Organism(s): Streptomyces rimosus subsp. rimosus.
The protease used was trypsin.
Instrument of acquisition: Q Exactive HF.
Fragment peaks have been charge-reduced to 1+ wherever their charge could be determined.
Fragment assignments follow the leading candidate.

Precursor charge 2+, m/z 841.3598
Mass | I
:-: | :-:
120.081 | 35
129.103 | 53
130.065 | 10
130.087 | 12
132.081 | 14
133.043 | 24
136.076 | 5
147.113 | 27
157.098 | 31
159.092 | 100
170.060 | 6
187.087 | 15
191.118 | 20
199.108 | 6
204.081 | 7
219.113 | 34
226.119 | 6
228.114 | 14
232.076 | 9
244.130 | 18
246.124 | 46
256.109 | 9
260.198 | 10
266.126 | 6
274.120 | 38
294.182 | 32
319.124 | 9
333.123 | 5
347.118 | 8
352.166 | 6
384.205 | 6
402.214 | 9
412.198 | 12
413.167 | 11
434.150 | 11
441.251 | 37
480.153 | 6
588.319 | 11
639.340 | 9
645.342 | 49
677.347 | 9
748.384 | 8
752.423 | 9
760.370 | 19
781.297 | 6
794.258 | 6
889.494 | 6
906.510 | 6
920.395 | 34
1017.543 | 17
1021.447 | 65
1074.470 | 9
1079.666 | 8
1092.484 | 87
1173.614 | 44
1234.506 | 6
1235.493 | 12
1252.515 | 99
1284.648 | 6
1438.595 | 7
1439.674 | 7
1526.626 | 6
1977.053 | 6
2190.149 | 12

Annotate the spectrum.
147.113: y1, 294.182: y2, 441.251: y3, 588.319: y4, 645.342: y5, 760.370: y6, 920.395: y7, 1021.447: y8, 1092.484: y9, 1252.515: y10, 1438.595: y11, 157.098: b2, 244.130: b3, 130.087: y1-17, 1074.470: y9-18, 1234.506: y10-18, 1235.493: y10-17, 226.119: b3-18, 412.198: b4-18, 129.103: a2, 204.081: int(C[Carbamidomethyl]A-28), 232.076: int(C[Carbamidomethyl]A), 246.124: int(SW-28), 256.109: int(SW-18), 274.120: int(SW), 319.124: int(WC[Carbamidomethyl]-28), 333.123: int(C[Carbamidomethyl]AT), 347.118: int(WC[Carbamidomethyl]), 352.166: int(GFF), 434.150: int(SWC[Carbamidomethyl]), 480.153: int(C[Carbamidomethyl]DGF), 120.081: immonium F, 133.043: immonium C(cam), 159.092: immonium W

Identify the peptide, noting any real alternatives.
  GVSWC[Carbamidomethyl]ATC[Carbamidomethyl]DGFFFK, probability 99%

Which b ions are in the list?
b2 and b3.

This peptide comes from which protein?
Thioredoxin reductase (trxB1, A0ABY3Z495), residues 132 to 145.